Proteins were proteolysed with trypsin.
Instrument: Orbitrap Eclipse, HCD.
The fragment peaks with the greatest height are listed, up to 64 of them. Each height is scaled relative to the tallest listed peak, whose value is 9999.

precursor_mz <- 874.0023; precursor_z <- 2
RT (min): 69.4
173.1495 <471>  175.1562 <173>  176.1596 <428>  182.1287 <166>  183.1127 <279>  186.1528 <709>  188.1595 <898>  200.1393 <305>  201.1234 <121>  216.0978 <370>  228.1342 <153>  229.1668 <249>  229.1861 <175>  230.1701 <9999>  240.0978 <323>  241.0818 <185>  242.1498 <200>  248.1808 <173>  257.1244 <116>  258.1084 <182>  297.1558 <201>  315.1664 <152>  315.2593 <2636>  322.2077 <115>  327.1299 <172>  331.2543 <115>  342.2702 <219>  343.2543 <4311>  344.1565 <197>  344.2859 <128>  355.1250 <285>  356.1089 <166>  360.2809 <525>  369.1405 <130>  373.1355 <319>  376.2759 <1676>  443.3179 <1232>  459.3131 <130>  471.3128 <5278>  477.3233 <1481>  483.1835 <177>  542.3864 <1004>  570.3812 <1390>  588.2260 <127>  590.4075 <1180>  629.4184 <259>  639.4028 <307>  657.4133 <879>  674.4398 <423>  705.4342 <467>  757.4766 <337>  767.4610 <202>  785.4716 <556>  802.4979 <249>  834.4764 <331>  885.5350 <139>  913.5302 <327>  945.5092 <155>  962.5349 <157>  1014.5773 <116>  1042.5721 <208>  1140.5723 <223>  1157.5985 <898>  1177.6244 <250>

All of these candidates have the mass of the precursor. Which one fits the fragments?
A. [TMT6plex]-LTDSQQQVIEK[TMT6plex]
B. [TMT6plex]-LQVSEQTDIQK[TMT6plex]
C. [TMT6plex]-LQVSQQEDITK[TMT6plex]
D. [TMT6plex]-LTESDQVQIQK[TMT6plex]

C fits best. b and y ions matched to peaks: 2 for A, 6 for B, 15 for C and 2 for D.

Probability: 99%
Marked peaks:
376.28	y1 +K[TMT6plex]
477.32	y2 +T
590.41	y3 +I
705.43	y4 +D
834.48	y5 +E
962.53	y6 +Q
1177.62	y8 +SQ
343.25	b1 +[TMT6plex]-L
471.31	b2 +Q
570.38	b3 +V
657.41	b4 +S
785.47	b5 +Q
913.53	b6 +Q
1042.57	b7 +E
1157.60	b8 +D
459.31	y2-H2O
945.51	y6-NH3
639.40	b4-H2O
767.46	b5-H2O
1140.57	b8-NH3
315.26	a1
443.32	a2
542.39	a3
629.42	a4
757.48	a5
885.54	a6
1014.58	a7
200.14	int. QV-CO
216.10	int. SQ
228.13	int. QV
240.10	int. QE-H2O
257.12	int. QQ
258.11	int. QE
297.16	int. QVS-H2O
315.17	int. QVS
344.16	int. SQQ
355.13	int. QED-H2O
373.14	int. QED
230.17	cleaved tag